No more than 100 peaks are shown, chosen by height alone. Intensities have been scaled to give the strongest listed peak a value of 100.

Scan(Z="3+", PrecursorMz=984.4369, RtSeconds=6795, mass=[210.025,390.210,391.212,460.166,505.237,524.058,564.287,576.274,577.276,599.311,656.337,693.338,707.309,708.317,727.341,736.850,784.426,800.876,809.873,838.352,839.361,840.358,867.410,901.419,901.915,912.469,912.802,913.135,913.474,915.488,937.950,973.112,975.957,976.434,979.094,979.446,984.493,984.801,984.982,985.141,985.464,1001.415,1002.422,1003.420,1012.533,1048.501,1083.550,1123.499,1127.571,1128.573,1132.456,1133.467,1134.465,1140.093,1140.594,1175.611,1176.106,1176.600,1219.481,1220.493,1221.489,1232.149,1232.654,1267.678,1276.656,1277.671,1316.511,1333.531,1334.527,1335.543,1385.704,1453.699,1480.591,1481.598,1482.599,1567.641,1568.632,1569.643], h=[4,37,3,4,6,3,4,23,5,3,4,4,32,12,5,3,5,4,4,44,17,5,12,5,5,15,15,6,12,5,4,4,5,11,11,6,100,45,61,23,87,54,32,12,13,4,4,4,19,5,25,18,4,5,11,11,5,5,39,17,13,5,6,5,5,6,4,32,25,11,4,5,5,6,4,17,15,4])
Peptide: VVDREGKEVDQESFNSMYMMADSGAR
Confidence: near certain, 99%
Calculated mass: 2950.2895 Da
Precursor error: -0.2 ppm
Backbone bonds with an ion: 16 of 25
From protein: DNA-directed RNA polymerase subunit beta' (rpoC, Q9HWC9)
Neutral mass: 2950.289 Da
Stretches of unproven order: V1-E5, E8-V9, Q11-E12, S23-R26
Ion assignments:
  390.210 y4
  505.237 y5
  576.274 y6
  707.309 y7
  838.352 y8
  1001.415 y9
  1132.456 y10
  1219.481 y11
  1333.531 y12
  1480.591 y13
  1567.641 y14
  599.311 b5
  656.337 b6
  784.426 b7
  1012.533 b9
  1127.571 b10
  564.287 b10²⁺
  809.873 b14²⁺
  975.957 b17²⁺
  1316.511 y12-NH3
  1453.699 b13-H2O
  727.341 b13-H2O²⁺
  800.876 b14-H2O²⁺
  901.419 b16-H2O²⁺
  460.166 int. DQES
  391.212 y4 13C
  577.276 y6 13C
  708.317 y7 13C
  839.361 y8 13C
  840.358 y8 13C2
  901.915 b16-H2O²⁺ 13C
  1002.422 y9 13C
  1003.420 y9 13C2
  1128.573 b10 13C
  1133.467 y10 13C
  1134.465 y10 13C2
  1220.493 y11 13C
  1221.489 y11 13C2
  1334.527 y12 13C
  1481.598 y13 13C
  1482.599 y13 13C2
  1568.632 y14 13C
  1569.643 y14 13C2

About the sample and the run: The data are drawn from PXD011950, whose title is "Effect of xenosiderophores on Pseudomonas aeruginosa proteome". The sample material stems from Pseudomonas aeruginosa PAO1. Conditions of this sample: strain: PAO1; material: cell lysate; medium: iron-starvation medium. Protease: trypsin. The experiment used Q Exactive as its mass spectrometer.